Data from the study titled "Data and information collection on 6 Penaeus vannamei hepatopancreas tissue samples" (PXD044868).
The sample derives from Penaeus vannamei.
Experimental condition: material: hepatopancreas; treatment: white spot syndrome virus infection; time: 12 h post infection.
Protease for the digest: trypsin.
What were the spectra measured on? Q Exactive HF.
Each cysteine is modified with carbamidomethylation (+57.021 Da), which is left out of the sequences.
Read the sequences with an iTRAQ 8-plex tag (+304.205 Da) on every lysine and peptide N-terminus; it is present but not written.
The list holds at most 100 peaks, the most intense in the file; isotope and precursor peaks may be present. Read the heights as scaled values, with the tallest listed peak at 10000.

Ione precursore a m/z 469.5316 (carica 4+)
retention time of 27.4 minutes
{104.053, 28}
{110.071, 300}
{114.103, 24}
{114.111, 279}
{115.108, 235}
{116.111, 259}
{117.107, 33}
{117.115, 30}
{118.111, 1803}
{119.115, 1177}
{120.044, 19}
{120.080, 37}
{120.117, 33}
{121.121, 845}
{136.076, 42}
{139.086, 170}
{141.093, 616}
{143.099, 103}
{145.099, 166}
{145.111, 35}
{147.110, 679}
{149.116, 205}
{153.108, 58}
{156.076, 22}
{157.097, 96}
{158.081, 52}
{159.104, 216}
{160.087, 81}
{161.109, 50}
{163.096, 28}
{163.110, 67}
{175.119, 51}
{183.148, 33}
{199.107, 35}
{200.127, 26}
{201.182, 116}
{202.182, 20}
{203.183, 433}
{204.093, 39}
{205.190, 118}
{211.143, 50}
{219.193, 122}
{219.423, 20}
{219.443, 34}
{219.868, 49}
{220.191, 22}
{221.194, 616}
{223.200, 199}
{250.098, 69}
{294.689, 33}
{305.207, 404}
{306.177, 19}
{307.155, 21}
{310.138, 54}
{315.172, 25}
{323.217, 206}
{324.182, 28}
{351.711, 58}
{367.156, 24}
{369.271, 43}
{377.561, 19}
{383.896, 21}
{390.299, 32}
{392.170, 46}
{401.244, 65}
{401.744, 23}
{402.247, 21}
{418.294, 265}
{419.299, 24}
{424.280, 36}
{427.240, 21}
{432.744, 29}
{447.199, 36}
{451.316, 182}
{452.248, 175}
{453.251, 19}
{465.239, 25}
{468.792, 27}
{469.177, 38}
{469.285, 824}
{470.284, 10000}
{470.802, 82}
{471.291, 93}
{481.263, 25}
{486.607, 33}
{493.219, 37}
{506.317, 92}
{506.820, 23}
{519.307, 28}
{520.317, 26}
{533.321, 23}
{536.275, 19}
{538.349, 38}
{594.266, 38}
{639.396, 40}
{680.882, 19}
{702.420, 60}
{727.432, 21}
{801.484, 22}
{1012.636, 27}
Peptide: IPPDHPLVGGHK
Certainty: very high, 99%
Close rivals: none close
Modifications: only the fixed ones
Elemental formula: C72[13C]14H139N23[15N]2O21
Theoretical neutral mass: 1874.0988 Da
Explained intensity: 26%
Cleavages seen: 8 of 11
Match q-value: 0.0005
Organism: Penaeus vannamei
Order taken from the database: P3-D4, P6-L7
Fragment ions:
m/z 110.071: Imm-H
m/z 114.103: tag reporter
m/z 114.111: tag reporter
m/z 115.108: tag reporter
m/z 116.111: tag reporter
m/z 117.107: tag reporter
m/z 117.115: tag reporter
m/z 118.111: tag reporter
m/z 119.115: tag reporter
m/z 120.117: tag reporter
m/z 121.121: tag reporter
m/z 294.689: y2²⁺
m/z 351.711: y4²⁺
m/z 390.299: a1
m/z 401.244: y5²⁺
m/z 401.744: y5²⁺ iso1
m/z 402.247: y5²⁺ iso2
m/z 418.294: b1
m/z 419.299: b1 iso1
m/z 432.744: b5²⁺
m/z 451.316: y1
m/z 486.607: y11³⁺
m/z 506.317: y7²⁺
m/z 506.820: y7²⁺ iso1
m/z 680.882: y10²⁺
m/z 702.420: y4
m/z 727.432: b4
m/z 801.484: y5